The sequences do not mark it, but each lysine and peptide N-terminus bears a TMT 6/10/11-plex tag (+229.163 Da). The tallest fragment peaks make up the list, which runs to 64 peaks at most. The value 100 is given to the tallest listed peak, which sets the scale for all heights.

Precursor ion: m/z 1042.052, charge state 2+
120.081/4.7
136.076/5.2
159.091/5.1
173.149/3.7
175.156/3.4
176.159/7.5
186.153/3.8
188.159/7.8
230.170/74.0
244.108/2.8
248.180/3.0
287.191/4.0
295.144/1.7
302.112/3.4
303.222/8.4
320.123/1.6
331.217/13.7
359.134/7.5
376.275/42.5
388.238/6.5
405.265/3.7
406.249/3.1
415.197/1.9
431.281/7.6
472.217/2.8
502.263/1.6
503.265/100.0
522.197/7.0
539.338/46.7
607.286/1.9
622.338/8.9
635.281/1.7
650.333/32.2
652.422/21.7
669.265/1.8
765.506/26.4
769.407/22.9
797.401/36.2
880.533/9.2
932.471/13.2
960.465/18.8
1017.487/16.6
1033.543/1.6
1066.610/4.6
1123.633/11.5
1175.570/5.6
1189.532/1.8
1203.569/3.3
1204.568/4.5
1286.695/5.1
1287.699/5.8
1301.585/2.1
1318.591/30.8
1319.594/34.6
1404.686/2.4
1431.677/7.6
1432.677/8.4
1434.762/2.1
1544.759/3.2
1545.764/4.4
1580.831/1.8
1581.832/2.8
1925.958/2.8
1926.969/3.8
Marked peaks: 120.081 [imm. F], 136.076 [imm. Y], 159.091 [imm. W], 230.170 [tag ion], 244.108 [internal GW], 295.144 [internal FF], 302.112 [internal WD], 303.222 [a1+], 320.123 [internal GDF], 331.217 [b1+], 359.134 [internal GWD], 376.275 [y1+], 388.238 [b2+], 415.197 [internal WDL], 472.217 [internal GWDL], 503.265 [b3+], 522.197 [internal YGWD], 539.338 [y2+], 622.338 [a4+], 650.333 [b4+], 652.422 [y3+], 765.506 [y4+], 769.407 [a5+], 797.401 [b5+], 880.533 [y5+], 932.471 [a6+], 960.465 [b6+], 1017.487 [b7+], 1033.543 [p-NH3++], 1066.610 [y6+], 1123.633 [y7+], 1175.570 [a8+], 1203.569 [b8+], 1204.568 [b8+ M+1], 1286.695 [y8+], 1287.699 [y8+ M+1], 1318.591 [b9+], 1319.594 [b9+ M+1], 1431.677 [b10+], 1432.677 [b10+ M+1], 1544.759 [b11+], 1545.764 [b11+ M+1], 1580.831 [y10+], 1581.832 [y10+ M+1]
Sequence: TGDFFYGWDLLYK (99%)
PTMs: only the fixed ones
Theoretical neutral mass: 2082.0868 Da
Matched intensity: 91%
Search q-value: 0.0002
Protein: Proteasome inhibitor PI31 subunit (PI31, Q9V637)
Position in protein: 9-21
Organism: Drosophila melanogaster
Residues whose order the peaks leave open: none

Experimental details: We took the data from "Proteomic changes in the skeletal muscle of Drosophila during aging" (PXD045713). Taxonomy: Drosophila melanogaster. The sample: run type: fraction series; strain: w1118; material: thorax (skeletal muscle), male; mixed conditions: age 1 week and 8 weeks; fraction: 8. Enzyme used for proteolysis: trypsin. Setup: Orbitrap Fusion, HCD.